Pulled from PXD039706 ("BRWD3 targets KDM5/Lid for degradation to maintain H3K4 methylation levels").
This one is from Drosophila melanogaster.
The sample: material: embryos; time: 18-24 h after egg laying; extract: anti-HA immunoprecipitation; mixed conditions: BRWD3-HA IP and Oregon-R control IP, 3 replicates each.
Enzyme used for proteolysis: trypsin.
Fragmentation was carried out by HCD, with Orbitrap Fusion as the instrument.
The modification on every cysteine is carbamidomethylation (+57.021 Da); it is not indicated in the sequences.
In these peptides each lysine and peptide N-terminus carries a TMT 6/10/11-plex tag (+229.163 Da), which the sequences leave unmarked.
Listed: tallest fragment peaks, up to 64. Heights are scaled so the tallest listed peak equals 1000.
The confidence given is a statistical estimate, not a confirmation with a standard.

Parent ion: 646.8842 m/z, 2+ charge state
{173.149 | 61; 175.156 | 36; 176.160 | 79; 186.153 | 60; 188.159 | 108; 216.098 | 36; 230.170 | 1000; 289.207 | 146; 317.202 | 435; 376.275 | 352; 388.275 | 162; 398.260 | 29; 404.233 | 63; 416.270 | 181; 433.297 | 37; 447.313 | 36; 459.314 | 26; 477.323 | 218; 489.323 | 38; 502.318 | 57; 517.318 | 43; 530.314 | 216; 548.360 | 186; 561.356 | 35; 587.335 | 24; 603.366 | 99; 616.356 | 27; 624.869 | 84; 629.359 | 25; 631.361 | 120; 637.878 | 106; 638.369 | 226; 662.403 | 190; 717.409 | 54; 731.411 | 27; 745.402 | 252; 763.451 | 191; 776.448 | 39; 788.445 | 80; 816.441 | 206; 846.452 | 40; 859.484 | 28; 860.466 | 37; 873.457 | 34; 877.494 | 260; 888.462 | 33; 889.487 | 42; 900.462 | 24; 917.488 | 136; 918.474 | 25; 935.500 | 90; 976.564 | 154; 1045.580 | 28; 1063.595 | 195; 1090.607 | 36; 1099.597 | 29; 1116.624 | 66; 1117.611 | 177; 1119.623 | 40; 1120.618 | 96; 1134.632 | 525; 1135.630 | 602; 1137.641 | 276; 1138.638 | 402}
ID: SVNTNATK
Chance of being right: 0.99
Close rivals: none
Chemical formula: C49[13C]8H99N13[15N]2O18; Bond coverage: 7 of 7; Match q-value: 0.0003; Protein: Ubiquitin carboxyl-terminal hydrolase 16/45 (Usp16-45, Q9W4C3); Taxon: Drosophila melanogaster; Measured neutral mass: 1291.754 Da; Order taken from the database: none
Identified fragments: 216.098 (int. NT) | 230.170 (tag ion) | 289.207 (a1) | 317.202 (b1) | 376.275 (y1) | 388.275 (a2) | 398.260 (b2-18) | 416.270 (b2) | 459.314 (y2-18) | 477.323 (y2) | 502.318 (a3) | 530.314 (b3) | 548.360 (y3) | 603.366 (a4) | 631.361 (b4) | 637.878 (precursor-18^2+) | 638.369 (precursor-17^2+) | 662.403 (y4) | 717.409 (a5) | 745.402 (b5) | 763.451 (y5) | 788.445 (a6) | 816.441 (b6) | 859.484 (y6-18) | 860.466 (y6-17) | 877.494 (y6) | 900.462 (b7-17) | 917.488 (b7) | 976.564 (y7)